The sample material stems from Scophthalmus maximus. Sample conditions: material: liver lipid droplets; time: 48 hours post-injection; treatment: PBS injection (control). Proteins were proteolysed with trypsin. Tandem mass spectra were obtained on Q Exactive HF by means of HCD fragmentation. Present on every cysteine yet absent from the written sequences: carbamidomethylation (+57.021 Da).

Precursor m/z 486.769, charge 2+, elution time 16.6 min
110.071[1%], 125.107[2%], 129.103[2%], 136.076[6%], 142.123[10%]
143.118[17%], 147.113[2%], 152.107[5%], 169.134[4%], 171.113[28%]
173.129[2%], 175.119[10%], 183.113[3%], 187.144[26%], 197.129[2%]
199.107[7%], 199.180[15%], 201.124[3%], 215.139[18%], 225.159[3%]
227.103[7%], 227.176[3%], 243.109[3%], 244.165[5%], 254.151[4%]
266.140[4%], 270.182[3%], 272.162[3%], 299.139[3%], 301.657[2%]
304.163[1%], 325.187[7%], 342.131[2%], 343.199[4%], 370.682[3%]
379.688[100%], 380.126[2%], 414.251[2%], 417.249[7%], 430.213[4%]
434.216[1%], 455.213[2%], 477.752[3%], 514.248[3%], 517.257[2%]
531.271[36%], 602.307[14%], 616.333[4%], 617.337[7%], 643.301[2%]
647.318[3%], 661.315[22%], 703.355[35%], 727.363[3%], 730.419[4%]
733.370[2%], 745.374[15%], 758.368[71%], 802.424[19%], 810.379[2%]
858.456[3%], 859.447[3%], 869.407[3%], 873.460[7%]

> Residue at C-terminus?
Arginine (R).

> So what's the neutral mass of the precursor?
Result 971.523 Da; calc: (m/z − 1.00728) × 2.

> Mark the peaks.
175.119 [y1] | 434.216 [y4] | 531.271 [y5] | 266.140 [y5(2+)] | 602.307 [y6] | 301.657 [y6(2+)] | 703.355 [y7] | 802.424 [y8] | 873.460 [y9] | 171.113 [b2] | 270.182 [b3] | 514.248 [y5-NH3] | 143.118 [a2] | 254.151 [internal AVT-H2O] | 272.162 [internal AVT] | 343.199 [internal AVTA]

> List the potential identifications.
VAVTAPGMAR, probability 99%
Another precursor seems to contribute: IIEVGDTPK, charge 2, m/z 486.27; its peaks: 147.113 [y1] | 227.176 [b2] | 244.165 [y2] | 517.257 [y5] | 616.333 [y6] | 745.374 [y7] | 858.456 [y8]